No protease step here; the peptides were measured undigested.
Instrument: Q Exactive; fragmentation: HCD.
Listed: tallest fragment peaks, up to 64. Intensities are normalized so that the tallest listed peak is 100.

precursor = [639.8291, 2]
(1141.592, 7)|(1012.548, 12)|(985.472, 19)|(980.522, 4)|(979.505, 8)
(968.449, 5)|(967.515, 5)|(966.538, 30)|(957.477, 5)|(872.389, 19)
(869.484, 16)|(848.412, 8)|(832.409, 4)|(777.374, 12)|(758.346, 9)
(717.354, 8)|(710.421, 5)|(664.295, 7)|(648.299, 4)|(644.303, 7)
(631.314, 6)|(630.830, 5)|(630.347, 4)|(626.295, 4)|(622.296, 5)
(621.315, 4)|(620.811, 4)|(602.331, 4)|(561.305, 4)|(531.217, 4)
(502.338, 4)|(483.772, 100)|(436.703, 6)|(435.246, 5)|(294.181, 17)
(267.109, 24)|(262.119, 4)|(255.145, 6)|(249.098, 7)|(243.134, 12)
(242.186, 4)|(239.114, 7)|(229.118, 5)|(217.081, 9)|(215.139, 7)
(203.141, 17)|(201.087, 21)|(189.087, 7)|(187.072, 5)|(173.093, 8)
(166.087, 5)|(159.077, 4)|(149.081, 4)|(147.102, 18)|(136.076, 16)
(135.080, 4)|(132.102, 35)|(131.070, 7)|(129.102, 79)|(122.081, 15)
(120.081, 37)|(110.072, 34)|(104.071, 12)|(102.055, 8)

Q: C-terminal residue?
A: That is phenylalanine (F).

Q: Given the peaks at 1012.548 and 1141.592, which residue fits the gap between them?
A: The residue mass of glutamate (E) is 129.043, which matches the gap of 129.044.

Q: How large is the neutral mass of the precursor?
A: With 1.00728 as the proton mass, (m/z − 1.00728) × 2 = 1277.644 Da.

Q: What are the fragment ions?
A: 120.081 immonium F | 110.072 immonium H | 267.109 b2+ | 872.389 b7+ | 985.472 b8+ | 294.181 y2+ | 136.076 immonium Y | 1012.548 y8+ | 758.346 b6+ | 102.055 immonium E | 239.114 a2+ | 1141.592 y9+ | 644.303 b5+ | 249.098 b2-H2O+ | 436.703 b7++ | 631.314 parent-NH3++ | 957.477 a8+ | 968.449 b8-NH3+ | 166.087 y1+ | 531.217 b4+ | 626.295 b5-H2O+

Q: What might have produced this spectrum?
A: HEYTINNLKF
Estimated probability: 99%

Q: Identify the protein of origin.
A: Hydroxyacylglutathione hydrolase, mitochondrial (HAGH, Q16775), residues 221 to 230.

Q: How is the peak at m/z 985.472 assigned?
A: The signal at m/z 985.472 is annotated b8+: the first 8 residues (HEYTINNL), charge 1+.

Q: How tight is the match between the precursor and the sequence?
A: The m/z calculates to 639.8275, so the error is +2.5 ppm.